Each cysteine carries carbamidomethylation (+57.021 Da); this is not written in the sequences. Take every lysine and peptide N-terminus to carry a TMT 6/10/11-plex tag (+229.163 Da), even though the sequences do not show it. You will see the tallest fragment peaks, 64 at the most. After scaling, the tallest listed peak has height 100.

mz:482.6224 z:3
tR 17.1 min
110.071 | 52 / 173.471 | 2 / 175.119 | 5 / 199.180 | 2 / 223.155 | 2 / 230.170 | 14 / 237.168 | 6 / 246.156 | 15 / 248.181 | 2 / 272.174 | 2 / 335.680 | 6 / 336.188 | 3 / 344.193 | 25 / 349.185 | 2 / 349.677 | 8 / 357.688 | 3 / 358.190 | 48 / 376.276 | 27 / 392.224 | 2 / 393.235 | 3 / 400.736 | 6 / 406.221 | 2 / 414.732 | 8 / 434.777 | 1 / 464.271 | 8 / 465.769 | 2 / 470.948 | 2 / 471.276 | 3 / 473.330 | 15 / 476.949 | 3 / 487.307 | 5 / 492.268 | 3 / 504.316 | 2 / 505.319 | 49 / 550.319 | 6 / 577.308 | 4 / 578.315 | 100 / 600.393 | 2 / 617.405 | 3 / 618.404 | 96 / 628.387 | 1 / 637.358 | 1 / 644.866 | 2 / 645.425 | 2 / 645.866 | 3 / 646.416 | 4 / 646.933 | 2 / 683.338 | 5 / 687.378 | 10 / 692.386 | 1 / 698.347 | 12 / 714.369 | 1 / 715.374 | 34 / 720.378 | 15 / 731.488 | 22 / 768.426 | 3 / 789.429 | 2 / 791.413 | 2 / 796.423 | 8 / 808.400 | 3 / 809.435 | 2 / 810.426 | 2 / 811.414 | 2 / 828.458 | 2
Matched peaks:
376.276: y(1) +K
505.319: y(2) +E
618.404: y(3) +L
731.488: y(4) +L
434.777: y(5) 2+ +H
393.235: b(1) +Y
464.271: b(2) +A
578.315: b(3) +N
715.374: b(4) +H
358.190: b(4) 2+
828.458: b(5) +L
414.732: b(5) 2+
471.276: b(6) 2+ +L
487.307: y(2)-H2O
600.393: y(3)-H2O
698.347: b(4)-NH3
349.185: b(4)-H2O 2+
349.677: b(4)-NH3 2+
406.221: b(5)-NH3 2+
550.319: a(3)
687.378: a(4)
476.949: precursor-NH3 3+
110.071: H immonium
230.170: whole tag
Shortlist:
1. YANHLLEK (confidence 99%)
Mods: only the fixed ones
Calculated mass: 1444.8444 Da
Explained intensity: 75%
Protein match: Intraflagellar transport protein 121 (CHLRE_11g475000v5, A8JFR3)
Species: Chlamydomonas reinhardtii
Order taken from the database: none

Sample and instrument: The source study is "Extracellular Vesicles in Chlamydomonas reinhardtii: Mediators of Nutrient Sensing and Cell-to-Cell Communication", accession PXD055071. In terms of species, the sample is from Chlamydomonas reinhardtii. The sample: material: extracellular vesicles from culture medium. Cleaved with trypsin. Spectra were acquired by HCD fragmentation; the instrument was Orbitrap Fusion.